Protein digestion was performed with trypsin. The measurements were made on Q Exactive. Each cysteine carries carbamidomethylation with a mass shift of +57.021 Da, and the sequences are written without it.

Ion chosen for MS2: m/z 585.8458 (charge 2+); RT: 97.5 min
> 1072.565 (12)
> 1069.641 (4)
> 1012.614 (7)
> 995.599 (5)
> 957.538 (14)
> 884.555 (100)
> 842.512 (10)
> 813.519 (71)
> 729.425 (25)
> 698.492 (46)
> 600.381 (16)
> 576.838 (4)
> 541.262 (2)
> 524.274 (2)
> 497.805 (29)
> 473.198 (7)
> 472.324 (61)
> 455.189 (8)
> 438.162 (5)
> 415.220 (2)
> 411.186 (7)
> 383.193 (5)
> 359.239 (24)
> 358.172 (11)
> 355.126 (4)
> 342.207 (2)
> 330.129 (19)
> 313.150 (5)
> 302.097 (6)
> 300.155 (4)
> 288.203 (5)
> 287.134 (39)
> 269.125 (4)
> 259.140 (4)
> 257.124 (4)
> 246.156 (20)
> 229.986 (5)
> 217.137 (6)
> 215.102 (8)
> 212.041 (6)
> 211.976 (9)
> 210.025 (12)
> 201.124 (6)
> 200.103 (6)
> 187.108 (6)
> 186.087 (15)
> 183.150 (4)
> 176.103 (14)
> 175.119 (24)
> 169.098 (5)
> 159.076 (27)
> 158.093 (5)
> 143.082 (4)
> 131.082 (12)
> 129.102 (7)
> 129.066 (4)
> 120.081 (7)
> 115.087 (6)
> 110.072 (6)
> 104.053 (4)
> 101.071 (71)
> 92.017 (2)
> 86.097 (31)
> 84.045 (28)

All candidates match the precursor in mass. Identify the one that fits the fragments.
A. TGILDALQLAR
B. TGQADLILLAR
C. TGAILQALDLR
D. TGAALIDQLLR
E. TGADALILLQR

Pick B, TGQADLILLAR.

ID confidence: secure, 99%
Fragment annotation: {"Imm-Q-NH3": 84.045, "Imm-L/I": 86.097, "Imm-Q": 101.071, "a2": 131.082, "y1-NH3": 158.093, "b2": 159.076, "y1": 175.119, "GQ internal": 186.087, "QA internal": 200.103, "y2": 246.156, "GQA internal": 257.124, "a3": 259.140, "b3-H2O": 269.125, "b3": 287.134, "ADL internal": 300.155, "b4": 358.172, "y3": 359.239, "b5-H2O": 455.189, "y4": 472.324, "b5": 473.198, "y9-H2O++": 497.805, "prec-H2O++": 576.838, "y6": 698.492, "y7": 813.519, "y8": 884.555, "y9": 1012.614, "y10": 1069.641}
Likely also present: VDDLEQAILR, charge 2, m/z 586.32; its peaks: b2 215.102, y2 288.203, b3 330.129, y5 600.381, y6 729.425, y7 842.512, y8 957.538, y9 1072.565